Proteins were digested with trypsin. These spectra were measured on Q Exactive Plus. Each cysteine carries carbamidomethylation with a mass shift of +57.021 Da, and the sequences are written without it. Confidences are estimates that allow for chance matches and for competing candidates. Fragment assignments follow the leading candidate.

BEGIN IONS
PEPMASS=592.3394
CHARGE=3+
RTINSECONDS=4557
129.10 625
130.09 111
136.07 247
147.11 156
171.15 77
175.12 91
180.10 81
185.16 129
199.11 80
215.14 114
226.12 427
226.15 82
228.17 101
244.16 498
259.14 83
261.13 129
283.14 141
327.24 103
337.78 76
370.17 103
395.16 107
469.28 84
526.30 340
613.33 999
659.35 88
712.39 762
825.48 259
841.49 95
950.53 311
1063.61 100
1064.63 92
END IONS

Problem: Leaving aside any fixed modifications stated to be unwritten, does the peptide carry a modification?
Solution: No, none.

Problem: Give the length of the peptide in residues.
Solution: It has 17 residues.

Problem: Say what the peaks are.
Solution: 147.11 is y1; 244.16 is y2; 469.28 is y4; 526.30 is y5; 613.33 is y6; 712.39 is y7; 825.48 is y8; 228.17 is b2; 327.24 is b3; 950.53 is b9; 1063.61 is b10; 129.10 is y1-18; 130.09 is y1-17; 226.15 is y2-18; 226.12 is int(PQ); 283.14 is int(GPQ); 370.17 is int(SGPQ)

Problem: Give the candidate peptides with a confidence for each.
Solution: VKVPQPETAIVSGPQPK
Confidence: firm, 99%

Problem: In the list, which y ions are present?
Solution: y1, y2, y4, y5, y6, y7 and y8.